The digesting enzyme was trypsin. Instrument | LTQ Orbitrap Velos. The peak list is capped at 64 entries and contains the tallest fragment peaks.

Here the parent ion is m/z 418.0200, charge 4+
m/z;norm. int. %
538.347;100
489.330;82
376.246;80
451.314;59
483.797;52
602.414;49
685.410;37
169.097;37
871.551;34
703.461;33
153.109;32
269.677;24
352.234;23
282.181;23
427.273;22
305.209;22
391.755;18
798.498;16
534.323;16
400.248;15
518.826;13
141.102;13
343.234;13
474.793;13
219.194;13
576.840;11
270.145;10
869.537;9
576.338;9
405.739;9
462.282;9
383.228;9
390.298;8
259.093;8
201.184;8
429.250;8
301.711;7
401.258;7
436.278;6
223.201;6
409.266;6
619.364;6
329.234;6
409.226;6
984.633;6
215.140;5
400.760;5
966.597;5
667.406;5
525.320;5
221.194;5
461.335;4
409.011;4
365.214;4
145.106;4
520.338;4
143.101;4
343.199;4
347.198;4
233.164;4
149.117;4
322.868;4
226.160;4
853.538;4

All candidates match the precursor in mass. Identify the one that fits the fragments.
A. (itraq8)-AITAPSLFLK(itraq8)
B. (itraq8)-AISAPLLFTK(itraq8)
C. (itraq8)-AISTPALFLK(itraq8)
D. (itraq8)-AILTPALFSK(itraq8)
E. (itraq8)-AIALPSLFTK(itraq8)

D fits best. Matched b and y ions by option: 4 for A, 4 for B, 4 for C, 15 for D and 4 for E.

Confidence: 99%
Identified fragments: y1+ = 451.314, y1++ = 226.160, y2+ = 538.347, y2++ = 269.677, y3+ = 685.410, y4+ = 798.498, y5+ = 869.537, y6++ = 483.797, y7++ = 534.323, b1+ = 376.246, b2+ = 489.330, b3+ = 602.414, b4+ = 703.461, b6+ = 871.551, b7+ = 984.633, y2-H2O+ = 520.338, y3-H2O+ = 667.406, y6-H2O++ = 474.793, y7-H2O++ = 525.320, b6-H2O+ = 853.538, a2+ = 461.335, PA-CO internal = 141.102, PA internal = 169.097, TPA internal = 270.145, PAL internal = 282.181, LTPA internal = 383.228, PALF internal = 429.250, tag ion = 305.209